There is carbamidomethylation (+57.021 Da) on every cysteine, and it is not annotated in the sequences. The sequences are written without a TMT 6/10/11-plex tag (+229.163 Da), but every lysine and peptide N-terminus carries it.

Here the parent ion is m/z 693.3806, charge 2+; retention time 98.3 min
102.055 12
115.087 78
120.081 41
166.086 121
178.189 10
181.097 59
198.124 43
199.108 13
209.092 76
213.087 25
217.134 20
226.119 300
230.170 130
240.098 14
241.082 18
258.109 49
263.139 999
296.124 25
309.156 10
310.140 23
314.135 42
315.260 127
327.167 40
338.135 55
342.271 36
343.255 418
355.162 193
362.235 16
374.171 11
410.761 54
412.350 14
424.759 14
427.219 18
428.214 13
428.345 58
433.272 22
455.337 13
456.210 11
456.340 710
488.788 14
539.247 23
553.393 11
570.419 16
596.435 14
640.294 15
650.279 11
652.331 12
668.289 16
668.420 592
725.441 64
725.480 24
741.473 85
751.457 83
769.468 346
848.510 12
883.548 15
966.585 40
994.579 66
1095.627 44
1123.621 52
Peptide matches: {"ILPDTPQEPF": "99%"}
Elemental formula: C62[13C]4H101N12[15N]O19; Calculated mass: 1384.7441 Da; Error: +1.8 ppm; Share of listed intensity explained: 88%; Bonds covered: 8 of 9; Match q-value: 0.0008; Protein match: Collagen alpha-1(XIV) chain (COL14A1, Q05707); Location: 1294-1303; Taxon: Homo sapiens; Residues whose order the peaks leave open: P6-Q7
Ion assignments:
m/z 102.055: E immonium
m/z 120.081: F immonium
m/z 166.086: y1
m/z 181.097: int. TP-18
m/z 198.124: int. PQ-28
m/z 199.108: int. TP
m/z 213.087: int. PD
m/z 226.119: int. PQ
m/z 230.170: cleaved tag
m/z 240.098: int. QE-18
m/z 258.109: int. QE
m/z 263.139: y2
m/z 296.124: int. PDT-18
m/z 309.156: int. TPQ-18
m/z 314.135: int. PDT
m/z 315.260: a1
m/z 327.167: int. TPQ
m/z 343.255: b1
m/z 355.162: int. PQE
m/z 374.171: y3-18
m/z 427.219: int. LPDT
m/z 428.345: a2
m/z 456.210: int. TPQE
m/z 456.340: b2
m/z 539.247: int. PDTPQ
m/z 553.393: b3
m/z 668.289: int. PDTPQE
m/z 668.420: b4
m/z 741.473: a5
m/z 751.457: b5-18
m/z 769.468: b5
m/z 848.510: b6-18
m/z 966.585: a7
m/z 994.579: b7
m/z 1095.627: a8
m/z 1123.621: b8

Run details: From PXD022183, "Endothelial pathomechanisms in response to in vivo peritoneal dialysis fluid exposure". The biological material was derived from Homo sapiens. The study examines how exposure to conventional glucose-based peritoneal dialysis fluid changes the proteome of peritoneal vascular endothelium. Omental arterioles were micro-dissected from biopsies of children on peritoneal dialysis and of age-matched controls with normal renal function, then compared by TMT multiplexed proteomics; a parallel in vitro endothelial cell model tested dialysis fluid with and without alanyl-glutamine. Micro-dissected arteriolar rings lysed in urea/thiourea/CHAPS buffer, FASP tryptic digestion, TMT 10-plex labelling, pooled, high-pH reverse-phase offline fractionation, low-pH nano-LC-MS/MS with data-dependent top-15 HCD on Orbitrap. Proteins were proteolysed with trypsin. Note that the data were acquired on Q Exactive with HCD fragmentation.